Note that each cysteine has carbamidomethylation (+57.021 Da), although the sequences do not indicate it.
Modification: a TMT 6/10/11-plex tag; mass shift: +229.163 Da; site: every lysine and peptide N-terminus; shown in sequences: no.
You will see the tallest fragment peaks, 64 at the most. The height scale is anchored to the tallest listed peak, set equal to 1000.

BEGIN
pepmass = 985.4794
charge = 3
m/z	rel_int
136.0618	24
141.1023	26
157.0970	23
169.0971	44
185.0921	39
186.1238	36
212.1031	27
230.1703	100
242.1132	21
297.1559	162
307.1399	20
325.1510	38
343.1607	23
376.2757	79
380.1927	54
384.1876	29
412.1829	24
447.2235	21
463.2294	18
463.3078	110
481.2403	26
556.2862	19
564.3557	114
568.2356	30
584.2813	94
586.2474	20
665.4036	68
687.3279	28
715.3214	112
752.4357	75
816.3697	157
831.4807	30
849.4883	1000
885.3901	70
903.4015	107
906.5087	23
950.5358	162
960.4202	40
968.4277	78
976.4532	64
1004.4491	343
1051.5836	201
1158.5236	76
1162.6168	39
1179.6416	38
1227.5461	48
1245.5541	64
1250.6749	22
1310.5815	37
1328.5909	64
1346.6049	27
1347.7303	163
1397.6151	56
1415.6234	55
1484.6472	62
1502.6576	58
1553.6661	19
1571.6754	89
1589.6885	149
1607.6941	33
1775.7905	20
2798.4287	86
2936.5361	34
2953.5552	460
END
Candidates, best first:
1. GCHMTSTPGSTSSSPAQTTPSTTSK | very high, 99%
Modified residues: only the fixed ones; Chemical formula: C114[13C]8H202N32[15N]2O46S2; Monoisotopic mass: 2953.4163 Da; Explained intensity: 76%; Backbone bonds with an ion: 20 of 24; Source protein: Mucin-5AC (MUC5AC, P98088); Protein's organism: Homo sapiens
Annotated peaks: 141.1023 is int(PA-CO), 157.0970 is int(SP-CO), 169.0971 is int(PA), 185.0921 is int(SP), 230.1703 is cleaved tag, 242.1132 is int(PGS), 297.1559 is int(PAQ), 343.1607 is int(STPG), 376.2757 is y1, 384.1876 is int(SPAQ), 447.2235 is b2, 463.3078 is y2, 556.2862 is a3, 564.3557 is y3, 584.2813 is b3, 665.4036 is y4, 687.3279 is a4, 715.3214 is b4, 752.4357 is y5, 816.3697 is b5, 831.4807 is y6-H2O, 849.4883 is y6, 885.3901 is b6-H2O, 903.4015 is b6, 950.5358 is y7, 976.4532 is a7, 1004.4491 is b7, 1051.5836 is y8, 1158.5236 is b9, 1162.6168 is y9-NH3, 1179.6416 is y9, 1227.5461 is b10-H2O, 1245.5541 is b10, 1250.6749 is y10, 1328.5909 is b11-H2O, 1346.6049 is b11, 1347.7303 is y11, 1415.6234 is b12-H2O, 1502.6576 is b13-H2O, 1589.6885 is b14-H2O, 1607.6941 is b14, 1775.7905 is b16

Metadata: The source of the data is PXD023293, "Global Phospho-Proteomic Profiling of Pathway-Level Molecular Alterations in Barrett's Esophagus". Species: Homo sapiens. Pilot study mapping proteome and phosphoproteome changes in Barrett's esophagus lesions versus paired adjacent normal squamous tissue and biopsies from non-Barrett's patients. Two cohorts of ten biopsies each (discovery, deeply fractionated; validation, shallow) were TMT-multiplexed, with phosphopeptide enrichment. Conditions of this sample: material: esophageal biopsy; multiplexed: Barrett's esophagus, paired adjacent normal and non-Barrett's control biopsies. The enzyme used for digestion was trypsin. The instrument used was Q Exactive HF-X. Processing: isotope clusters collapsed and converted to charge 1; other peaks left as measured.